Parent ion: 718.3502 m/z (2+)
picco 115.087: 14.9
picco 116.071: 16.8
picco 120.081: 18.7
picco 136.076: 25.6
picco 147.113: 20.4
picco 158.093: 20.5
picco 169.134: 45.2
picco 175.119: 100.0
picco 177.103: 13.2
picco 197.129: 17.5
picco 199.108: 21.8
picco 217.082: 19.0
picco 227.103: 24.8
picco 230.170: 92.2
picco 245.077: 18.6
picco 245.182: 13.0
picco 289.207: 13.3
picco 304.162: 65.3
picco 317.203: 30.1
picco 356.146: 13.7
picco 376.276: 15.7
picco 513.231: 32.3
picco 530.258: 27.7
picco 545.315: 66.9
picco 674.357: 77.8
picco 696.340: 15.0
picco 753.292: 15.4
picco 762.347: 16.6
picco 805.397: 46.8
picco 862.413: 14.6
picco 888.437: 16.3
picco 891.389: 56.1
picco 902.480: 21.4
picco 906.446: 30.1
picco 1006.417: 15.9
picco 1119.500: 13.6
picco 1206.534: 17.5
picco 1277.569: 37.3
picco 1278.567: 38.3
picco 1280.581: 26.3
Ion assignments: y1 = 175.119, y2 = 304.162, y4 = 530.258, y6 = 762.347, y7 = 891.389, y8 = 1006.417, y9 = 1119.500, b1 = 317.203, b3 = 545.315, b4 = 674.357, b5 = 805.397, b6 = 906.446, y1-NH3 = 158.093, y4-NH3 = 513.231, b6-H2O = 888.437, a1 = 289.207, internal TP = 199.108, internal DE-CO = 217.082, internal PE = 227.103, internal DE = 245.077, internal PEE = 356.146, whole tag = 230.170
Assignment: (+229.16)-SLDEMTPEER [very strong, 99%]
Mass error: -0.3 ppm; Backbone bonds with an ion: 8 of 9; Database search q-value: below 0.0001; Measured neutral mass: 1434.686 Da

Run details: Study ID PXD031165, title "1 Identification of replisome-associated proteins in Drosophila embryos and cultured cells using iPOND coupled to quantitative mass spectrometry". Taxon: Drosophila melanogaster. The sample: extract: iPOND streptavidin pull-down of EdU-labelled nascent chromatin; multiplexed conditions: EdU pulse and thymidine chase replicates. Digestion protease: trypsin. Which fragmentation method? HCD.